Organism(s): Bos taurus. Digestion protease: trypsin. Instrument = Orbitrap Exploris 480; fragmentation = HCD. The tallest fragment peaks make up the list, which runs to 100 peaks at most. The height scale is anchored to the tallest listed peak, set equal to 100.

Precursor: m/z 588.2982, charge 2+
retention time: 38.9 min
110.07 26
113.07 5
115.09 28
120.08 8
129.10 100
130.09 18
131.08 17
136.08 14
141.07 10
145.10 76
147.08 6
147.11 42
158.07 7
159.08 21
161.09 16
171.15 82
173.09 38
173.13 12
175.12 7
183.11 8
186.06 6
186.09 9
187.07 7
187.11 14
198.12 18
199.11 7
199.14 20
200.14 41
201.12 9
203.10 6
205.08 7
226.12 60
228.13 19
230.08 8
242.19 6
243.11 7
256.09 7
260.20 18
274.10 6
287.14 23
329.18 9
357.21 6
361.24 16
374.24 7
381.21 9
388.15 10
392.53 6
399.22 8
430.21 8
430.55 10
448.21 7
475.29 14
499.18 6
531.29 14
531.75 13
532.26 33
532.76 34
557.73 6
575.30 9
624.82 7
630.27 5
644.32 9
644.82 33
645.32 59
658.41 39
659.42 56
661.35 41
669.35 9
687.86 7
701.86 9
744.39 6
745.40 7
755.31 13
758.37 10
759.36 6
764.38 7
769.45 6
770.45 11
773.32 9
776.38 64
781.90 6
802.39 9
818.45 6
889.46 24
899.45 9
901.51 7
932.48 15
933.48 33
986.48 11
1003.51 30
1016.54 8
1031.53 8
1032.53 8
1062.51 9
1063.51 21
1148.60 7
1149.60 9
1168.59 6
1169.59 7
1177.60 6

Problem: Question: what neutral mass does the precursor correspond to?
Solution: Using (m/z − 1.00728) × 2, the mass is 1174.582 Da.

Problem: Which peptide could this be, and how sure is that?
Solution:
  TANLDGETNLK (near certain)

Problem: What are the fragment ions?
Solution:
129.10,y1-H2O
130.09,y1-NH3
145.10,a2
147.11,y1
173.09,b2
242.19,y2-H2O
260.20,y2
287.14,b3
329.18,internal TNL
357.21,y3-NH3
374.24,y3
475.29,y4
644.32,y6-NH3
661.35,y6
758.37,y7-H2O
759.36,y7-NH3
776.38,y7
889.46,y8
986.48,y9-NH3
1003.51,y9

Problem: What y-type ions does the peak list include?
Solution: y1, y2, y3, y4, y6, y7, y8 and y9.

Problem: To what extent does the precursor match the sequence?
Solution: The calculated m/z comes out at 588.2988, for an error of -1.0 ppm.

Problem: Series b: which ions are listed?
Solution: b2 and b3.

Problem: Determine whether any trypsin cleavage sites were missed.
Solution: Count: 0.